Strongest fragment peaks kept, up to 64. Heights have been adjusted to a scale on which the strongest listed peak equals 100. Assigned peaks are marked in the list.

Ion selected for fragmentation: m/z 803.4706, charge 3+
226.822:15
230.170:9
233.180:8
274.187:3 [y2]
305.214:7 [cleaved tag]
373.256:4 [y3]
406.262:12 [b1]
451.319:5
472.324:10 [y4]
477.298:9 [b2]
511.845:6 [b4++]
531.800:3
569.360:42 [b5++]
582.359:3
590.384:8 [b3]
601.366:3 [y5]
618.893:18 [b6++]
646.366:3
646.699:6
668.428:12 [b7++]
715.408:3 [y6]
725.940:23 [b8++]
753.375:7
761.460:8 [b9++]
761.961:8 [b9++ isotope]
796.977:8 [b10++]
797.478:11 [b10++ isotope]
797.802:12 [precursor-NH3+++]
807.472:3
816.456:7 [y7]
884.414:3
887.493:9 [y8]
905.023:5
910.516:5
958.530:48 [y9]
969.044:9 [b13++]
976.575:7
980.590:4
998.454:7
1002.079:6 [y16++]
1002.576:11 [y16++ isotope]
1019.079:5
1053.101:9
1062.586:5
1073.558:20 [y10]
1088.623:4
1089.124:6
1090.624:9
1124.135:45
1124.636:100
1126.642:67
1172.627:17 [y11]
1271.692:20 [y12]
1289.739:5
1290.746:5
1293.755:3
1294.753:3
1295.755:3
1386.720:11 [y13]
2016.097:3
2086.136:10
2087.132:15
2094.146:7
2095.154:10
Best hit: [TMTpro]-TALK[TMTpro]DVVDAATNEVVVR
Reliability: 0.99
Molecular formula: C93[13C]14H184N24[15N]4O33
Precursor error: -1.3 ppm
Matched intensity: 47%
From protein: DNA-directed RNA polymerase subunit beta' (rpoC, Q6MJ10)
Residues whose order the peaks leave open: V16-R17
Probable second peptide in the scan: [TMTpro]-ADFDMNYWPTGPQMK[TMTpro]/3 at m/z 803.73, with 451.319 is y1; 582.359 is y2; 753.375 is b4; 807.472 is y4; 884.414 is b5; 998.454 is b6; 1062.586 is y7

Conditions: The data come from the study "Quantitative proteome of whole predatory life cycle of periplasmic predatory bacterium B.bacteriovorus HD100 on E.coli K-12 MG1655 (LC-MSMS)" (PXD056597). organism=Bdellovibrio bacteriovorus HD100. Recorded for this sample: strain: HD100 and K-12 MG1655; material: cell pellet; genotype: wild type; medium: Ca/HEPES buffer. Peptides were generated by digestion with trypsin. MS used: Orbitrap Fusion Lumos.